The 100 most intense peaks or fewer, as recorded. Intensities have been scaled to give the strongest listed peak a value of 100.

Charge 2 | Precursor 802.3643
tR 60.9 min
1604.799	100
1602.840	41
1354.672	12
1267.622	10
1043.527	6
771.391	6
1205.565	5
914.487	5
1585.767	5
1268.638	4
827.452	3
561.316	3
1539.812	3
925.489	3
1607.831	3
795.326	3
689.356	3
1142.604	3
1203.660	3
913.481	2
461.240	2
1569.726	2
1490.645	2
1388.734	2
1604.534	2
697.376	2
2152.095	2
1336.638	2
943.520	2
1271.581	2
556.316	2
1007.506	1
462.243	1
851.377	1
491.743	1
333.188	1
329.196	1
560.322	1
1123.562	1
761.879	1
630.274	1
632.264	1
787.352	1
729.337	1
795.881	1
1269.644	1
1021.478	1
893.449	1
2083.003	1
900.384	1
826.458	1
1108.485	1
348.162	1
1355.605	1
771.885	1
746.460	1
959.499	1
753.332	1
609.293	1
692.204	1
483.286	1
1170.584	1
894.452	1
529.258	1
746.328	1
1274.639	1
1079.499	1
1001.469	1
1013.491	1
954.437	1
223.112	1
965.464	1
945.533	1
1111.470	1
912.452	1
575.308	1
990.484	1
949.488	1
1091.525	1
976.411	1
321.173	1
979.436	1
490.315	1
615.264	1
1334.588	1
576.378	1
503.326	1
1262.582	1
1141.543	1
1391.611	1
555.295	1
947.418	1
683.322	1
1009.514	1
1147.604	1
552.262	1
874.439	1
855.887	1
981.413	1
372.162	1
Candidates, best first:
1. (ac)-ALDGPEQM(ox)ELEEGK [60%]
2. something else [40%]
Precursor neutral mass: 1602.714 Da
Interpreted peaks:
y5: 575.308
b7: 753.332
y7: 851.377
b8: 900.384
y8: 979.436
y9: 1108.485
y10-CH4SO: 1141.543
y11: 1262.582
y13: 1490.645

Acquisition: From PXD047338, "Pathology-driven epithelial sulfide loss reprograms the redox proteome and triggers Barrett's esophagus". Origin (species): Homo sapiens. The sample was digested using trypsin. Instrument used: timsTOF Pro 2.